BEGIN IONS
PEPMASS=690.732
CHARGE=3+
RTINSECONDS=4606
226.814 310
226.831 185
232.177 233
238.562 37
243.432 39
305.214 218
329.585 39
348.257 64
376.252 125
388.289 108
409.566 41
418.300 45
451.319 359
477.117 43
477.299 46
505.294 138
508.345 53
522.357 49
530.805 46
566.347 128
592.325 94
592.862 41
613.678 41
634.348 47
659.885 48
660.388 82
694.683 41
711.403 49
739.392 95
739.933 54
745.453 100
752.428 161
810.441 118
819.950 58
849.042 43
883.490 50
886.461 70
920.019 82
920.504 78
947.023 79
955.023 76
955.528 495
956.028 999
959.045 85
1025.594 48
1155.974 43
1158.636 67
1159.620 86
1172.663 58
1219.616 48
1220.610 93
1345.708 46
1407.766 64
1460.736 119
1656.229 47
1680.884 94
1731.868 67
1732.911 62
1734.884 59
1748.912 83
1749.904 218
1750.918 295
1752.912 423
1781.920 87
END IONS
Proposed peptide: (tmtpro)-AESFFK(tmtpro)WDK(tmtpro)
Probability correct: 0.99
Not ruled out: none
Modifications: a TMTpro tag on the N-terminus, a TMTpro tag on K6 and a TMTpro tag on K9
Chemical formula: C80[13C]21H151N15[15N]6O24
Explained intensity: 24%
Taxon: Bdellovibrio bacteriovorus
What each peak is: {"305.214": "whole tag", "348.257": "a1", "376.252": "b1", "451.319": "y1", "477.299": "a2", "505.294": "b2", "566.347": "y2", "592.325": "b3", "592.862": "y4 2+", "659.885": "b6 2+", "711.403": "a4", "739.392": "b4", "739.933": "y6 2+", "752.428": "y3", "810.441": "b8 2+", "886.461": "b5"}

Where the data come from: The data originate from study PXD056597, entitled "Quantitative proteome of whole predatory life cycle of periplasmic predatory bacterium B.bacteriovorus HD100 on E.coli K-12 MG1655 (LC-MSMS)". Biological source: Bdellovibrio bacteriovorus HD100. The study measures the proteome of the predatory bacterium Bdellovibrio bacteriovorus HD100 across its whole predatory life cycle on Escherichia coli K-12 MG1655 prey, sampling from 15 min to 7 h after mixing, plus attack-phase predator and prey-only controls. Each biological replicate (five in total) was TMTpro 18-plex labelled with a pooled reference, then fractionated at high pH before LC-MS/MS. The sample: strain: HD100 and K-12 MG1655; material: cell pellet; genotype: wild type; medium: Ca/HEPES buffer. The peptides come from proteins digested with trypsin. MS used: Orbitrap Fusion Lumos.